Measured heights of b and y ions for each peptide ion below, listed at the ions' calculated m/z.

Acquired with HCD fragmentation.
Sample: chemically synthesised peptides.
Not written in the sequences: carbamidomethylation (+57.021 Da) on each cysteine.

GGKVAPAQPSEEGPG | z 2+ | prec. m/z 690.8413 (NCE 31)
173.092: 100 [y2]
672.284: 90 [y7]
709.399: 61 [b8]
413.251: 53 [b5]
230.114: 45 [y3]
968.432: 29 [y10]
1208.591: 26 [b13]
1151.569: 23 [b12]
342.214: 14 [b4]
581.341: 10 [b7]
1022.527: 9 [b11]
243.145: 5 [b3]
359.156: 5 [y4]
800.342: 5 [y8]
604.799: 4 [b13++]
1039.469: 4 [y11]
653.325: 3 [b14++]

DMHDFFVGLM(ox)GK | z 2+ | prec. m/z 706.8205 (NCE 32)
583.787: 100 [y10++]
384.134: 89 [b3]
499.161: 76 [b4]
204.134: 60 [y2]
521.275: 59 [y5]
351.170: 52 [y3]
1029.507: 44 [y9]
646.229: 43 [b5]
793.297: 34 [b6]
914.480: 30 [y8]
949.387: 30 [b8]
620.344: 28 [y6]
767.412: 28 [y7]
892.366: 17 [b7]
147.113: 15 [y1]
649.307: 15 [y11++]
1062.471: 14 [b9]
464.254: 10 [y4]
1166.566: 9 [y10]
1209.507: 3 [b10]
247.075: 2 [b2]

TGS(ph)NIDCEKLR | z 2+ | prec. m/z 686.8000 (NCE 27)
820.398: 100 [y6]
524.266: 56 [y8++]
705.371: 52 [y5]
933.482: 27 [y7]
1047.525: 24 [y8]
175.119: 23 [y1]
416.298: 22 [y3]
607.765: 18 [y9++]
288.203: 17 [y2]
545.341: 12 [y4]
326.075: 9 [b3]
159.076: 8 [b2]
440.118: 8 [b4]
636.276: 6 [y10++]

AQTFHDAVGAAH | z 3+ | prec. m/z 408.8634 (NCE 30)
156.077: 100 [y1]
389.186: 46 [y8++]
355.172: 38 [y4]
227.114: 26 [y2]
640.305: 24 [y7]
200.103: 20 [b2]
454.241: 15 [y5]
525.278: 15 [y6]
386.175: 11 [b7++]
513.244: 11 [y10++]
777.364: 8 [y8]
462.720: 6 [y9++]
298.151: 5 [y3]
771.342: 4 [b7]
870.410: 4 [b8]
301.151: 2 [b3]
700.305: 2 [b6]
927.432: 2 [b9]

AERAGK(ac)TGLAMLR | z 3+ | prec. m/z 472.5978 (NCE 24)
490.281: 100 [y4]
660.386: 42 [y6]
813.421: 35 [b8]
419.243: 27 [y3]
407.214: 26 [b8++]
603.365: 24 [y5]
761.434: 24 [y7]
655.352: 19 [b6]
328.180: 15 [b6++]
378.704: 15 [b7++]
463.756: 12 [b9++]
608.353: 12 [y11++]
756.400: 9 [b7]
288.203: 8 [y2]
672.874: 6 [y12++]
175.119: 4 [y1]
201.087: 4 [b2]
381.221: 4 [y7++]
466.273: 4 [y8++]
485.247: 4 [b5]
926.505: 4 [b9]
357.188: 3 [b3]
499.275: 3 [b10++]
245.644: 2 [y4++]

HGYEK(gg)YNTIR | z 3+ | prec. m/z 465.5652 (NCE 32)
503.294: 100 [y4]
666.357: 66 [y5]
389.251: 51 [y3]
487.194: 32 [b4]
195.088: 24 [b2]
175.119: 21 [y1]
358.151: 19 [b3]
288.203: 16 [y2]
729.331: 10 [b5]
446.701: 4 [b6++]
365.169: 3 [b5++]
892.395: 3 [b6]
503.723: 2 [b7++]
908.495: 2 [y6]
454.751: 1 [y6++]
600.804: 1 [y8++]

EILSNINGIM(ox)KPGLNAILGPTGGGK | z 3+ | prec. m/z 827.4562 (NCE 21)
905.996: 100 [y19++]
1063.075: 50 [y22++]
573.299: 46 [y7]
686.383: 38 [y8]
848.974: 38 [y18++]
763.922: 33 [y16++]
1119.617: 29 [y23++]
243.134: 25 [b2]
962.538: 25 [y20++]
670.377: 21 [b6]
954.525: 21 [b9]
1019.559: 21 [y21++]
626.356: 17 [y14++]
799.467: 17 [y9]
841.441: 17 [b8]
897.993: 17 [b17++]
356.218: 12 [b3]
690.404: 12 [y15++]
516.278: 8 [y6]
557.293: 8 [b5]
784.420: 8 [b7]
820.464: 8 [y17++]
870.504: 8 [y10]
984.547: 8 [y11]
1251.706: 8 [y14]
443.250: 4 [b4]

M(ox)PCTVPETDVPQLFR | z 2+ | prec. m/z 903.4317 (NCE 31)
1201.621: 100 [y10]
759.451: 20 [y6]
660.383: 12 [y5]
1300.690: 9 [y11]
1401.737: 9 [y12]
605.242: 8 [b5]
245.095: 6 [b2]
506.174: 6 [b4]
405.126: 5 [b3]
601.314: 5 [y10++]
975.526: 5 [y8]
175.119: 3 [y1]
1104.568: 3 [y9]
829.914: 2 [y14++]
874.478: 2 [y7]
1561.768: 2 [y13]
322.187: 1 [y2]

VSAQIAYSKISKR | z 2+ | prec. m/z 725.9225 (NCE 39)
952.557: 100 [y8]
881.520: 46 [y7]
1065.641: 43 [y9]
175.119: 32 [y1]
718.457: 30 [y6]
187.108: 18 [b2]
386.203: 18 [b4]
1193.700: 10 [y10]
390.246: 9 [y3]
503.330: 9 [y4]
631.425: 8 [y5]
676.388: 7 [y12++]
1264.737: 6 [y11]
441.264: 4 [y7++]
476.782: 4 [y8++]
258.145: 3 [b3]
303.214: 3 [y2]
597.354: 3 [y10++]
533.324: 2 [y9++]
1351.769: 2 [y12]

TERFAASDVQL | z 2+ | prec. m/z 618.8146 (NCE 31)
878.400: 100 [b8]
977.469: 38 [b9]
439.704: 25 [b8++]
260.160: 15 [y2]
676.341: 10 [b6]
605.304: 8 [b5]
763.373: 7 [b7]
1105.527: 7 [b10]
489.238: 5 [b9++]
132.102: 4 [y1]
231.098: 4 [b2]
338.674: 4 [b6++]
387.199: 3 [b3]
382.190: 1 [b7++]
534.267: 1 [b4]

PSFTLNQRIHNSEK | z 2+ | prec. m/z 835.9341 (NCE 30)
762.881: 100 [b13++]
787.408: 71 [y13++]
1125.576: 68 [y9]
1194.638: 63 [b10]
477.230: 59 [y4]
743.892: 45 [y12++]
363.187: 44 [y3]
654.844: 44 [b11++]
614.289: 43 [y5]
1057.579: 43 [b9]
698.360: 38 [b12++]
944.495: 34 [b8]
1339.708: 29 [y11]
185.092: 28 [b2]
1238.660: 27 [y10]
883.474: 26 [y7]
433.208: 23 [b4]
1011.533: 22 [y8]
727.373: 20 [y6]
147.113: 19 [y1]
1308.681: 16 [b11]
670.357: 15 [y11++]
332.160: 13 [b3]
597.823: 12 [b10++]
276.155: 11 [y2]
1573.808: 11 [y13]
546.292: 10 [b5]

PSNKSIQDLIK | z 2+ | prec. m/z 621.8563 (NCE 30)
816.483: 100 [y7]
147.113: 99 [y1]
983.516: 75 [b9]
1145.652: 62 [y10]
870.432: 61 [b8]
573.330: 59 [y10++]
260.197: 51 [y2]
1058.620: 47 [y9]
1096.600: 44 [b10]
373.281: 38 [y3]
529.814: 37 [y9++]
492.261: 31 [b9++]
616.366: 30 [y5]
185.092: 29 [b2]
435.719: 29 [b8++]
729.451: 28 [y6]
427.230: 27 [b4]
488.308: 18 [y4]
514.262: 18 [b5]
755.405: 12 [b7]

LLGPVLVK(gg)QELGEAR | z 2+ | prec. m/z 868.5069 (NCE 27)
755.423: 100 [y13++]
1044.543: 51 [y8]
1143.612: 43 [y9]
726.912: 37 [y12++]
1256.696: 35 [y10]
802.405: 23 [y7]
811.965: 21 [y14++]
432.220: 15 [y4]
480.318: 12 [b5]
593.402: 10 [b6]
628.852: 10 [y10++]
1509.838: 10 [y13]
545.304: 9 [y5]
674.347: 9 [y6]
692.471: 9 [b7]
246.156: 8 [y2]
934.608: 8 [b8]
1191.710: 5 [b10]
1355.764: 5 [y11]
175.119: 4 [y1]
227.175: 4 [b2]
375.199: 4 [y3]
1304.794: 4 [b11]
284.197: 3 [b3]
1062.667: 3 [b9]
1452.817: 3 [y12]
522.775: 2 [y8++]
572.309: 2 [y9++]
678.386: 1 [y11++]
1490.858: 1 [b13]
1561.895: 1 [b14]